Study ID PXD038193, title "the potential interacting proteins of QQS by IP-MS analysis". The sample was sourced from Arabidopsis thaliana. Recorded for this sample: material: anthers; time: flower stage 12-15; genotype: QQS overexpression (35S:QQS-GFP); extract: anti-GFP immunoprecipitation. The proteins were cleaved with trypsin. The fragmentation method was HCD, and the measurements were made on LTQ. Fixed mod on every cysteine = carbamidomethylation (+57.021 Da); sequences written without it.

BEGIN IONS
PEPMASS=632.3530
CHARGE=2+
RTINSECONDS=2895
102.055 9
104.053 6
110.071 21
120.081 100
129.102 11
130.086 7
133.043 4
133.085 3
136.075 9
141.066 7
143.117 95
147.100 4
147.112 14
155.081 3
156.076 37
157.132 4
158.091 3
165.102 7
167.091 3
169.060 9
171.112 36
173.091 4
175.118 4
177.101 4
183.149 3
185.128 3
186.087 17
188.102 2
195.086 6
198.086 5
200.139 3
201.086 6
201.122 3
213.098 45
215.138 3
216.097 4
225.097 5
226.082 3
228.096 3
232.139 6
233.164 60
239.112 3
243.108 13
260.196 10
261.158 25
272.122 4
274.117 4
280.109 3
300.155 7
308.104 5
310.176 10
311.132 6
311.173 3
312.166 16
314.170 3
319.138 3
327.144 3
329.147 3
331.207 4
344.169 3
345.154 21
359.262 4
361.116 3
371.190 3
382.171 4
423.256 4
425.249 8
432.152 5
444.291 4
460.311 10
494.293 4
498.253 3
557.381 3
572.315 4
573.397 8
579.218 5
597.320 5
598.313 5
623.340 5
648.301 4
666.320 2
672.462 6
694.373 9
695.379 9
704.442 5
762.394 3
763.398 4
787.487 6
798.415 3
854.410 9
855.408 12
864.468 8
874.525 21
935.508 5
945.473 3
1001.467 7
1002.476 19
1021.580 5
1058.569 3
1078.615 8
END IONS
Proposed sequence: ANGFSDVITVLK [99%]
Modified residues: none
Calculated mass: 1262.6871 Da
Error: +3.5 ppm
Backbone bonds with an ion: 10 of 11
Residues whose order the peaks leave open: A1-N2
Fragment matches: y1 +K 147.112, y2 +L 260.196, y3 +V 359.262, y4 +T 460.311, y5 +I 573.397, y6 +V 672.462, y7 +D 787.487, y8 +S 874.525, y9 +F 1021.580, y10 +G 1078.615, b2 +AN 186.087, b3 +G 243.108, y1-H2O 129.102, y1-NH3 130.086, b2-NH3 169.060, b3-H2O 225.097, b3-NH3 226.082, a2 158.091, precursor-H2O²⁺ 623.340, int NGF 319.138, imm(F) 120.081
Likely co-fragmented peptide: FLFCAEAIYK, 2+, precursor 631.32. Ions: b2 261.158, y2 310.176, y3 423.256, y4 494.293, y6 694.373, y7 854.410, y8 1001.467